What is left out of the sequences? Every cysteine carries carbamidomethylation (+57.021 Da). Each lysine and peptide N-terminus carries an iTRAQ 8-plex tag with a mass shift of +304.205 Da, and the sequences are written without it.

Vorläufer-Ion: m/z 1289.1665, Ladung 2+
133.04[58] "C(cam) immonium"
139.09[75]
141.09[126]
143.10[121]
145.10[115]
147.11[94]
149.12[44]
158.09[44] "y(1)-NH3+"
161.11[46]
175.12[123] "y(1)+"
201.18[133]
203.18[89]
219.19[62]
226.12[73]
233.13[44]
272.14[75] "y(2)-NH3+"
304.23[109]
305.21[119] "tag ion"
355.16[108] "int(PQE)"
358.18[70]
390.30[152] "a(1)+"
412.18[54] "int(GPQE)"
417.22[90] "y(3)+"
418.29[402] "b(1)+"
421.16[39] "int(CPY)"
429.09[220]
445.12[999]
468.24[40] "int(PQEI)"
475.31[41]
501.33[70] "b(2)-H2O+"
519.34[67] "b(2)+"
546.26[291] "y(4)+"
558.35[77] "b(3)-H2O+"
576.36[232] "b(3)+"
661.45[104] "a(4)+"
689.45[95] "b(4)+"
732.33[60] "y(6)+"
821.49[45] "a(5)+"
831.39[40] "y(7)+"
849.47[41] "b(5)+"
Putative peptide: ITGLCPYGPQEILVADEQNR, probability 99%
Mods: only the fixed ones; Precursor error: -1.0 ppm; Explained intensity: 50%; Bond coverage: 10 of 19; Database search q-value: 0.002; Observed mass: 2576.318 Da; Order not fixed by the main ion series: P6-L13, A15-D16, Q18-N19

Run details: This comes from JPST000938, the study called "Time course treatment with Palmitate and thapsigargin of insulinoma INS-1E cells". This sample is of Rattus rattus origin. Experimental condition: material: INS-1E insulinoma cells; strain: INS-1E. The protein sample was treated with trypsin for digestion. Mass spectrometer: LTQ Orbitrap Velos. Fragmentation method: HCD.